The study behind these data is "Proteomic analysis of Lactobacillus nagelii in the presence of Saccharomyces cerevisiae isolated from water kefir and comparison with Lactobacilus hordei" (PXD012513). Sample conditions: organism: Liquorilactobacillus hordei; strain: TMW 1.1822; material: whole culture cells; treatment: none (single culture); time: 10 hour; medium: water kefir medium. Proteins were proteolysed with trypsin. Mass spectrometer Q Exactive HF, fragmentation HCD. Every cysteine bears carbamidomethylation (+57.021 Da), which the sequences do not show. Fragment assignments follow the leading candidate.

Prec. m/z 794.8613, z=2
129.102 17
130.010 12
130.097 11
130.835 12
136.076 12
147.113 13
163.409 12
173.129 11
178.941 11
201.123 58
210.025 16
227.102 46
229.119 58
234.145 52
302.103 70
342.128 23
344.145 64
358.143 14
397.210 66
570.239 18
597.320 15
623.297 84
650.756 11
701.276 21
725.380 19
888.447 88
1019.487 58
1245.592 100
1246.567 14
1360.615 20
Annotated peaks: y1+ +K (147.113), y2+ +S (234.145), y3+ +Y (397.210), y5+ +TV (597.320), y6+ +Q (725.380), y7+ +Y (888.447), y8+ +M (1019.487), y10+ +PE (1245.592), y10++ (623.297), y11+ +D (1360.615), b2+ +LD (229.119), b3+ +D (344.145), b5+ +PE (570.239), b6+ +M (701.276), y1-H2O+ (129.102), a2+ (201.123), int PE (227.102), int DPE (342.128), int PEM (358.143), imm Y (136.076)
Matches:
* LDDPEMYQTVYSK, probability 0.99
PTMs: none
Precursor mass error: -2.9 ppm
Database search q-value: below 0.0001
Taxon: Liquorilactobacillus hordei
Order not fixed by the main ion series: L1-D2, P4-E5, T9-V10